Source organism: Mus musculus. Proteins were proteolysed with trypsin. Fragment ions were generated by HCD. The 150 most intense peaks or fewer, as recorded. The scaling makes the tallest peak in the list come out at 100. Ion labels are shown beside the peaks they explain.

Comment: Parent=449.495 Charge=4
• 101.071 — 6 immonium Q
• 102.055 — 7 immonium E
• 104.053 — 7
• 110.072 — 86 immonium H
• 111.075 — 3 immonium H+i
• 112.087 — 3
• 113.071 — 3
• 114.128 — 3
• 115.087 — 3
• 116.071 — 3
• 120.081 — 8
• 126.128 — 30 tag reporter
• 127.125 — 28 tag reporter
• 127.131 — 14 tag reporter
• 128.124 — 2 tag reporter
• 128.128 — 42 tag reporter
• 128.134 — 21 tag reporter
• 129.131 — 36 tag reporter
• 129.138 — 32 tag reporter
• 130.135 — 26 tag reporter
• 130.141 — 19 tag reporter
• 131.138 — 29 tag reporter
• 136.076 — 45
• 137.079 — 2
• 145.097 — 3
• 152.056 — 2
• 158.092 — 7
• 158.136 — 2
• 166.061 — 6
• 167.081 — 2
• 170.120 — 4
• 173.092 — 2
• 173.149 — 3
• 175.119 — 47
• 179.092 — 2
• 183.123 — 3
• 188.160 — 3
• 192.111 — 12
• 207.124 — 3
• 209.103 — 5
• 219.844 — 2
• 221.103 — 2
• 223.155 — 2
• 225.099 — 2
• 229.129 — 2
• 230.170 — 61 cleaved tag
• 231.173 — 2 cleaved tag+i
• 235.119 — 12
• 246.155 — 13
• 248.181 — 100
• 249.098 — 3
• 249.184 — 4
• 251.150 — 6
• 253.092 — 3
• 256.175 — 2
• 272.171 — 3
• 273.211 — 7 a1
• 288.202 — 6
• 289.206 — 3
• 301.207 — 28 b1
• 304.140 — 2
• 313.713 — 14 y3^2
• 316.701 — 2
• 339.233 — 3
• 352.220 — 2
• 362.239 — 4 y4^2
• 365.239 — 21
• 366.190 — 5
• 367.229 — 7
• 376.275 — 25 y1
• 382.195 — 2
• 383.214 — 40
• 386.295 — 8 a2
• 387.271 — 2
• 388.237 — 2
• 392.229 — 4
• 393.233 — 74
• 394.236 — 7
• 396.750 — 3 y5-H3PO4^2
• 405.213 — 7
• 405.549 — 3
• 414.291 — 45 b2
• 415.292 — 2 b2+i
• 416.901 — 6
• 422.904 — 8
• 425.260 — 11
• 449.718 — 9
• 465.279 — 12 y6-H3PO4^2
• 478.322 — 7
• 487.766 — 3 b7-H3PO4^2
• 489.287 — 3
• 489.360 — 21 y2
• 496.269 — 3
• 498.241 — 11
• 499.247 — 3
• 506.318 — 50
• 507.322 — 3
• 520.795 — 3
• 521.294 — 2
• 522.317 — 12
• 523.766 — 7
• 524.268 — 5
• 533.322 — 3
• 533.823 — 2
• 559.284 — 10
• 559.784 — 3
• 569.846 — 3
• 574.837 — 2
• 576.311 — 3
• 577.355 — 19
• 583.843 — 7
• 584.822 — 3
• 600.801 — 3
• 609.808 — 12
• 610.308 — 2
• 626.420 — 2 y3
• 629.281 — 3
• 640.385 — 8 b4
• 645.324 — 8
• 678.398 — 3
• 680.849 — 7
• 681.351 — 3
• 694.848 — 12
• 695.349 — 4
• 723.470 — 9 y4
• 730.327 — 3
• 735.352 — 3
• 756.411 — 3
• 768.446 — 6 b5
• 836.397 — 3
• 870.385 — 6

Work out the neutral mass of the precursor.
The neutral mass is 1793.951 Da, from (m/z − 1.00728) × 4.

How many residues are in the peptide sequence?
Its length is 11 residues.

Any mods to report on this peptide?
Yes (a TMT 6/10/11-plex tag on the N-terminus, phosphorylation on S7 and a TMT 6/10/11-plex tag on K11).

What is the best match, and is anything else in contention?
[TMT6plex]-AIPEQHS[Phospho]PHLK[TMT6plex] (0.99)

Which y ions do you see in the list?
y1, y2, y3 and y4.

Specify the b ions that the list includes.
b1, b2, b4 and b5.